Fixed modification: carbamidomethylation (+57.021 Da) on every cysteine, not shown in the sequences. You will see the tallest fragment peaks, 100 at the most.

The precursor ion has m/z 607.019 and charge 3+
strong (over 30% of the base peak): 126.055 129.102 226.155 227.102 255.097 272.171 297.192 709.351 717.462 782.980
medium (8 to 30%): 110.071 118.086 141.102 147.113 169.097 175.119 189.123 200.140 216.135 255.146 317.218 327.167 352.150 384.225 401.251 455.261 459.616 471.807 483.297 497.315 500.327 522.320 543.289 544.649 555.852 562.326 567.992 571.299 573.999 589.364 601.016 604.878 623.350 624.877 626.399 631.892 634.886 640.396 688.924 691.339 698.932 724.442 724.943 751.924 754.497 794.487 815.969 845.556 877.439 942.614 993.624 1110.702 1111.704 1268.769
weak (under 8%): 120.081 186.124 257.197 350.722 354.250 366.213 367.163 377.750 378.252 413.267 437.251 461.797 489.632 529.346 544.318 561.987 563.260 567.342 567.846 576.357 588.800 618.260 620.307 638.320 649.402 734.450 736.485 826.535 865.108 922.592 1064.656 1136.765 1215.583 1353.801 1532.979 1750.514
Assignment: [+42.0106]-PDPAKSAPAPKKGSKKAV
Confidence: 99%
Other contenders: nothing close
PTMs: acetylation on the N-terminus | Theoretical neutral mass: 1818.0363 Da | Bonds covered: 13 of 17 | Precursor neutral mass: 1818.035 Da
Peak assignments:
118.086,y1+
189.123,y2+
317.218,y3+
589.364,y6+
717.462,y7+
845.556,y8+
942.614,y9+
471.807,y9++
1110.702,y11+
555.852,y11++
1268.769,y13+
634.886,y13++
698.932,y14++
734.450,y15++
782.980,y16++
522.320,y16+++
255.097,b2+
352.150,b3+
638.320,b6+
709.351,b7+
877.439,b9+
751.924,b15++
815.969,b16++
350.722,y7-NH3++
620.307,b6-H2O+
691.339,b7-H2O+
543.289,b11-NH3++
227.102,a2+
601.016,p-H2O+++
297.192,int(PAK)
327.167,int(SAPA)
354.250,int(PKK)
384.225,int(PAKS)
401.251,int(KKGS)
455.261,int(PAKSA)
626.399,int(PKKGSK)
1111.704,y11+ isotope

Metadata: Sample origin: Homo sapiens. The sample: clinical group: histologically normal; time: adult; material: frontal cortex; extract: basic reversed-phase peptide fractionation; method: basic reversed-phase fractionation, LTQ Orbitrap Elite; fraction: 10. Fragmentation = HCD.